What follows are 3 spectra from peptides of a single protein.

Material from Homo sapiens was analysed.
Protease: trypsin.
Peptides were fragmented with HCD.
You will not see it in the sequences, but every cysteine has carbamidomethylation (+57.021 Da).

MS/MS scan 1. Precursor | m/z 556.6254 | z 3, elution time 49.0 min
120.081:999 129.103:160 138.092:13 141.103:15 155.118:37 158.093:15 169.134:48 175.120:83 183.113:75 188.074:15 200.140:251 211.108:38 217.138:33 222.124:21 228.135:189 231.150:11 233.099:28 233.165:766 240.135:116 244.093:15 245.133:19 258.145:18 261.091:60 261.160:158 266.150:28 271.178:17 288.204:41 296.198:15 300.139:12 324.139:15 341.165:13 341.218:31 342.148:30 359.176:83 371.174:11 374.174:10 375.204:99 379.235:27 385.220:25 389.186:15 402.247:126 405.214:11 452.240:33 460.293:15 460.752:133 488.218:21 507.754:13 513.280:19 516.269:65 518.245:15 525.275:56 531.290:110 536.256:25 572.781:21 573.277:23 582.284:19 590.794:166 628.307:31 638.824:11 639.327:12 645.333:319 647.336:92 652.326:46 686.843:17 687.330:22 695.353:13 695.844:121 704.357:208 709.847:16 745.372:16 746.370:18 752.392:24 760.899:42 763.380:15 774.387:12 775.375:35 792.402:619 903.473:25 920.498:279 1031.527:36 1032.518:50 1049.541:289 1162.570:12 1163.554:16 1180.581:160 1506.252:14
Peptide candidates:
* FLNLMEKFNENLR (prob. 99%)
Identified fragments: 175.12 (y1+), 288.20 (y2+), 402.25 (y3+), 531.29 (y4+), 266.15 (y4++), 645.33 (y5+), 792.40 (y6+), 920.50 (y7+), 460.75 (y7++), 1049.54 (y8+), 525.28 (y8++), 1180.58 (y9+), 590.79 (y9++), 647.34 (y10++), 704.36 (y11++), 760.90 (y12++), 261.16 (b2+), 375.20 (b3+), 158.09 (y1-NH3+), 271.18 (y2-NH3+), 385.22 (y3-NH3+), 513.28 (y4-H2O+), 628.31 (y5-NH3+), 774.39 (y6-H2O+), 775.38 (y6-NH3+), 903.47 (y7-NH3+), 452.24 (y7-NH3++), 1031.53 (y8-H2O+), 1032.52 (y8-NH3+), 516.27 (y8-H2O++), 1162.57 (y9-H2O+), 1163.55 (y9-NH3+), 582.28 (y9-NH3++), 638.82 (y10-NH3++), 695.35 (y11-H2O++), 695.84 (y11-NH3++), 752.39 (y12-NH3++), 233.17 (a2+), 200.14 (int(LN-CO)), 217.14 (int(LM-CO)), 228.14 (int(LN)), 240.14 (int(EK-H2O)), 244.09 (int(NE)), 245.13 (int(LM)), 258.15 (int(EK)), 261.09 (int(ME)), 341.22 (int(LNL)), 359.18 (int(NLM)), 371.17 (int(MEK-H2O)), 374.17 (int(LME)), 389.19 (int(MEK)), 405.21 (int(EKF)), 488.22 (int(NLME)), 536.26 (int(MEKF)), 120.08 (Imm-F), 639.33 (y10-NH3++ isotope)

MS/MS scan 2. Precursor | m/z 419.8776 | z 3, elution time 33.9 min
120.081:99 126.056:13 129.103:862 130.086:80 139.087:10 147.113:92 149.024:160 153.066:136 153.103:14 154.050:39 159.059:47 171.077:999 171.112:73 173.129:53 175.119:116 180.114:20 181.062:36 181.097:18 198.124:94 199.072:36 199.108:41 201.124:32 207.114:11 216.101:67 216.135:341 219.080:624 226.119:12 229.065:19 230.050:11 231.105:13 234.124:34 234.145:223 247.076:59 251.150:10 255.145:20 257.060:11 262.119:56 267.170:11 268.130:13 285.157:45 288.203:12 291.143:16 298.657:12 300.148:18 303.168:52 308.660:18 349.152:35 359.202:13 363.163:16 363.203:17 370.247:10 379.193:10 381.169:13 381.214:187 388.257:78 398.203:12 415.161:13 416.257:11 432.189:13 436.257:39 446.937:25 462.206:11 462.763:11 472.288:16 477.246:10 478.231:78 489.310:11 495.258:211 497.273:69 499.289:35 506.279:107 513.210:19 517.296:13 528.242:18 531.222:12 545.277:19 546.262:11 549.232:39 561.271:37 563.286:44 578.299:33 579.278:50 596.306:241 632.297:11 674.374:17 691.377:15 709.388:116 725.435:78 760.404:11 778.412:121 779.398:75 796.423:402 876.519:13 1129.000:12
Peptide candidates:
* DMSKSLTNFSK (prob. 99%)
Identified fragments: 147.11 (y1+), 234.15 (y2+), 381.21 (y3+), 495.26 (y4+), 596.31 (y5+), 298.66 (y5++), 709.39 (y6+), 796.42 (y7+), 462.76 (y8++), 506.28 (y9++), 247.08 (b2+), 462.21 (b4+), 549.23 (b5+), 129.10 (y1-H2O+), 130.09 (y1-NH3+), 216.14 (y2-H2O+), 363.20 (y3-H2O+), 477.25 (y4-H2O+), 478.23 (y4-NH3+), 578.30 (y5-H2O+), 579.28 (y5-NH3+), 691.38 (y6-H2O+), 778.41 (y7-H2O+), 779.40 (y7-NH3+), 497.27 (y9-H2O++), 563.29 (y10-NH3++), 229.07 (b2-H2O+), 531.22 (b5-H2O+), 219.08 (a2+), 173.13 (int(SL-CO)), 201.12 (int(SL)), 216.10 (int(TN)), 234.12 (int(NF-CO)), 262.12 (int(NF)), 285.16 (int(SKS-H2O)), 303.17 (int(SKS)), 349.15 (int(NFS)), 120.08 (Imm-F)

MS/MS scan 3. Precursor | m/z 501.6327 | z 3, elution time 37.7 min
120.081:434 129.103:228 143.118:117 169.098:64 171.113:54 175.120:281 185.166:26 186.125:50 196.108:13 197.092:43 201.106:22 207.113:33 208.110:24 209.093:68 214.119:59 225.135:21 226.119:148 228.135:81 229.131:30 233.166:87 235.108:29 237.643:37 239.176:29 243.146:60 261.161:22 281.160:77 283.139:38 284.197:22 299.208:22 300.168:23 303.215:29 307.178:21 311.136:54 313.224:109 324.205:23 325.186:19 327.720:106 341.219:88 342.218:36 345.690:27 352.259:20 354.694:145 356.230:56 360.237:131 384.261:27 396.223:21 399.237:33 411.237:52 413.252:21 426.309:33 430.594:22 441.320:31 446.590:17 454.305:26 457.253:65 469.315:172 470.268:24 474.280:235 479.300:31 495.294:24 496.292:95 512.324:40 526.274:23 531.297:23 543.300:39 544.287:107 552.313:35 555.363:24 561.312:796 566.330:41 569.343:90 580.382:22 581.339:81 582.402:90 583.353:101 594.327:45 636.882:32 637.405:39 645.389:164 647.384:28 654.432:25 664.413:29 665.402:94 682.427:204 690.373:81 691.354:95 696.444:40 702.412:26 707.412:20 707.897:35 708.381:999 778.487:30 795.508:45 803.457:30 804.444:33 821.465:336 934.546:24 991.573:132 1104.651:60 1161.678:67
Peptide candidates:
* VNKGLGILFSNGKR (prob. 99%)
Identified fragments: 175.12 (y1+), 303.22 (y2+), 360.24 (y3+), 474.28 (y4+), 237.64 (y4++), 561.31 (y5+), 281.16 (y5++), 708.38 (y6+), 354.69 (y6++), 821.47 (y7+), 411.24 (y7++), 934.55 (y8+), 991.57 (y9+), 496.29 (y9++), 1104.65 (y10+), 1161.68 (y11+), 581.34 (y11++), 645.39 (y12++), 430.59 (y12+++), 702.41 (y13++), 214.12 (b2+), 342.22 (b3+), 399.24 (b4+), 512.32 (b5+), 569.34 (b6+), 682.43 (b7+), 795.51 (b8+), 457.25 (y4-NH3+), 229.13 (y4-NH3++), 543.30 (y5-H2O+), 544.29 (y5-NH3+), 690.37 (y6-H2O+), 691.35 (y6-NH3+), 345.69 (y6-H2O++), 803.46 (y7-H2O+), 804.44 (y7-NH3+), 636.88 (y12-NH3++), 196.11 (b2-H2O+), 197.09 (b2-NH3+), 324.21 (b3-H2O+), 325.19 (b3-NH3+), 495.29 (b5-NH3+), 552.31 (b6-NH3+), 664.41 (b7-H2O+), 665.40 (b7-NH3+), 778.49 (b8-NH3+), 186.13 (a2+), 654.43 (a7+), 143.12 (int(GL-CO)), 171.11 (int(GL)), 207.11 (int(FS-CO)), 228.14 (int(GLG)), 233.17 (int(LF-CO)), 235.11 (int(FS)), 243.15 (int(NK)), 261.16 (int(LF)), 284.20 (int(LGI)), 299.21 (int(KGL)), 300.17 (int(NKG)), 341.22 (int(GLGI)), 356.23 (int(KGLG)), 413.25 (int(NKGL)), 120.08 (Imm-F)

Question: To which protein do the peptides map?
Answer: Cytochrome P450 2C18 (CYP2C18, P33260).

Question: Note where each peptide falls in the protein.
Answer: DMSKSLTNFSK (49-59), VNKGLGILFSNGKR (106-119), FLNLMEKFNENLR (194-206).

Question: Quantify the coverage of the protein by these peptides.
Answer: Together they cover 38 out of 490 residues (8%).